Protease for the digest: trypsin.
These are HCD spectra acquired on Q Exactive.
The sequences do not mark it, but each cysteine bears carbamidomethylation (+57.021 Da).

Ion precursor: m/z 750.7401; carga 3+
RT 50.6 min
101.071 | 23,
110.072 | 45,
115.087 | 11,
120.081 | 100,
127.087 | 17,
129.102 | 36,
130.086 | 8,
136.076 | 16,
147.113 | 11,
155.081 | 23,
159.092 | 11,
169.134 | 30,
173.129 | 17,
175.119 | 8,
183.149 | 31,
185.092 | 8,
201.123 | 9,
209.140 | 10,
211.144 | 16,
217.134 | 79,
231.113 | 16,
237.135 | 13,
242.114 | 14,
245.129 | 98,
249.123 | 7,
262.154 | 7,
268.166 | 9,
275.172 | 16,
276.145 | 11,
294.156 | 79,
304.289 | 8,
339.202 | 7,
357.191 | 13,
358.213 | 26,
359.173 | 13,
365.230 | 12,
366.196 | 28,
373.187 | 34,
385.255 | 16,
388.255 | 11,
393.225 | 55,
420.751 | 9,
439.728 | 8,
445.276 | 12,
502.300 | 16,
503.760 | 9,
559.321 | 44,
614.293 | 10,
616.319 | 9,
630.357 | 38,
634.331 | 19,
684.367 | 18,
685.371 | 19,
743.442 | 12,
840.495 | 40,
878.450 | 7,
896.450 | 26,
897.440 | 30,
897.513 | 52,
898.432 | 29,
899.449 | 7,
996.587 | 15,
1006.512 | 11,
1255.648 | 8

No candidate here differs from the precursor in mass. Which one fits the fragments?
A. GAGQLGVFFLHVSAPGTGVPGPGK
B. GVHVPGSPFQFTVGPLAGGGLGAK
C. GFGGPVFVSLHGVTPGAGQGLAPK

Select B (GVHVPGSPFQFTVGPLAGGGLGAK). For the b and y ions, the match counts are 2 for A, 20 for B and 1 for C.

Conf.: 99%
Assigned peaks: 147.113 -> y(1)+ +K, 275.172 -> y(3)+ +GA, 388.255 -> y(4)+ +L, 445.276 -> y(5)+ +G, 502.300 -> y(6)+ +G, 559.321 -> y(7)+ +G, 630.357 -> y(8)+ +A, 743.442 -> y(9)+ +L, 840.495 -> y(10)+ +P, 420.751 -> y(10)++, 897.513 -> y(11)+ +G, 996.587 -> y(12)+ +V, 294.156 -> b(3)+ +GVH, 393.225 -> b(4)+ +V, 634.331 -> b(7)+ +PGS, 366.196 -> b(8)++ +P, 878.450 -> b(9)+ +F, 439.728 -> b(9)++, 1006.512 -> b(10)+ +Q, 503.760 -> b(10)++, 130.086 -> y(1)-NH3+, 201.123 -> y(2)-NH3+, 276.145 -> b(3)-H2O+, 616.319 -> b(7)-H2O+, 357.191 -> b(8)-H2O++, 129.102 -> a(2)+, 365.230 -> a(4)+, 127.087 -> int. PG-CO, 155.081 -> int. PG, 183.149 -> int. PL-CO, 185.092 -> int. SP, 209.140 -> int. VH-CO, 211.144 -> int. PL, 217.134 -> int. PF-CO, 231.113 -> int. FT-H2O, 237.135 -> int. VH, 242.114 -> int. PGS, 245.129 -> int. PF, 249.123 -> int. FT, 268.166 -> int. GPL, 339.202 -> int. GPLA, 373.187 -> int. PFQ, 614.293 -> int. PGSPFQ, 101.071 -> imm Q, 110.072 -> imm H, 120.081 -> imm F